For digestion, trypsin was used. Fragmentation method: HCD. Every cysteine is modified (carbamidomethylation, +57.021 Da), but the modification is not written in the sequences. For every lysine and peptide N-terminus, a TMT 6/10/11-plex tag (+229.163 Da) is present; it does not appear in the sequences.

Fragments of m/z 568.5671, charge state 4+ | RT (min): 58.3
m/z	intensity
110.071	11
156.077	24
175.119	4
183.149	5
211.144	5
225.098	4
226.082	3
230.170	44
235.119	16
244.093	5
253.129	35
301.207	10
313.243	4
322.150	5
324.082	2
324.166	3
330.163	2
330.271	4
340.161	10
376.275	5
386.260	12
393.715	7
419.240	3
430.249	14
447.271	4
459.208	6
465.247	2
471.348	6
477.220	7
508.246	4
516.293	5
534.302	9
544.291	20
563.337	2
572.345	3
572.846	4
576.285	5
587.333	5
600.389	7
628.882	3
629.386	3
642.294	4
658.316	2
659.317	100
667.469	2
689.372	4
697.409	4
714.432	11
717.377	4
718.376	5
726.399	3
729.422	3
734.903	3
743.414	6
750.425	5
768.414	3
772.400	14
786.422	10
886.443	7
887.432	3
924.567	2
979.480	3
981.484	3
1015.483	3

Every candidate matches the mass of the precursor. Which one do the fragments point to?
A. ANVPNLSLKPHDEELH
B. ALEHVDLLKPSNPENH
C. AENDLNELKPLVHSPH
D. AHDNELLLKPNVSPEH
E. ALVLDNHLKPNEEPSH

Choice C, AENDLNELKPLVHSPH. b and y ion matches: 4 for A, 2 for B, 19 for C, 2 for D and 3 for E.

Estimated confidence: 99%
Explained peaks: 110.071 [imm H] | 156.077 [y1] | 183.149 [internal PL-CO] | 211.144 [internal PL] | 225.098 [internal HS] | 226.082 [internal EN-H2O] | 230.170 [cleaved tag] | 235.119 [y2-H2O] | 244.093 [internal EN] | 253.129 [y2] | 301.207 [b1] | 322.150 [y3-H2O] | 324.166 [internal VHS] | 340.161 [y3] | 393.715 [y7(2+)] | 430.249 [b2] | 447.271 [internal PLVH] | 459.208 [y4-H2O] | 471.348 [internal LK] | 477.220 [y4] | 516.293 [a3] | 534.302 [internal PLVHS] | 544.291 [b3] | 563.337 [y8-H2O(2+)] | 572.345 [y8(2+)] | 572.846 [y8(2+)+i] | 576.285 [y5] | 600.389 [internal ELK] | 628.882 [y9(2+)] | 629.386 [y9(2+)+i] | 642.294 [b4-NH3] | 659.317 [b4] | 667.469 [internal KPLV] | 689.372 [y6] | 714.432 [internal NELK] | 734.903 [b9-NH3(2+)] | 743.414 [b9(2+)] | 750.425 [y11(2+)] | 768.414 [y7-H2O] | 772.400 [b5] | 786.422 [y7] | 886.443 [b6] | 1015.483 [b7]